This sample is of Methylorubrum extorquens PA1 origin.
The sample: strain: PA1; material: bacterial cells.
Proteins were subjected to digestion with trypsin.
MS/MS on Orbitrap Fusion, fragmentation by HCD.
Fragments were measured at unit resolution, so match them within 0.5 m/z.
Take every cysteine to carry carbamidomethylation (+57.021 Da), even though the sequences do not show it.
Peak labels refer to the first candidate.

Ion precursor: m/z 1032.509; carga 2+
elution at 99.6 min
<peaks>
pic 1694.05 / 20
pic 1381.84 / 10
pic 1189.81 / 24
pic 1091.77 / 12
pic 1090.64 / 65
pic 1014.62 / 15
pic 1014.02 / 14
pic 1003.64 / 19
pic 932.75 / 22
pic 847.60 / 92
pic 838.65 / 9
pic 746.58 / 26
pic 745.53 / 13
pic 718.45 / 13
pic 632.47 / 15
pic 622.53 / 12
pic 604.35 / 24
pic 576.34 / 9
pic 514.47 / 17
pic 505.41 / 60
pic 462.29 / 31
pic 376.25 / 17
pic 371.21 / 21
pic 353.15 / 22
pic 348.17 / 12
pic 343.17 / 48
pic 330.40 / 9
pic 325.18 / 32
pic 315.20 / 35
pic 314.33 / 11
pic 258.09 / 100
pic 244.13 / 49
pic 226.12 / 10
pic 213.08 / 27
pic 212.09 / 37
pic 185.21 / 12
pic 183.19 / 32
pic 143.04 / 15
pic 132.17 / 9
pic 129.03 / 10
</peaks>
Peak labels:
129.03,y1-H2O
183.19,b2-H2O
226.12,y2-H2O
244.13,y2
258.09,b3
315.20,y3
343.17,a4
353.15,b4-H2O
371.21,b4
462.29,y4
632.47,y6
718.45,a7
746.58,y7
838.65,y15-H2O++
847.60,y15++
932.75,y8 or y17++
1003.64,y9
1090.64,y10
1091.77,y10 isotope
1189.81,y11
1694.05,y15
ID: EAGLPDYEVSAWNAVFAPK
Assignment confidence: confident, 99%
Alternative assignments: none
Modified residues: none | Formula: C96H138N22O29 | Theoretical neutral mass: 2063.0000 Da | Residues the ladder does not order: E1-G3, P5-E8, A11-W12, A14-V15, P18-K19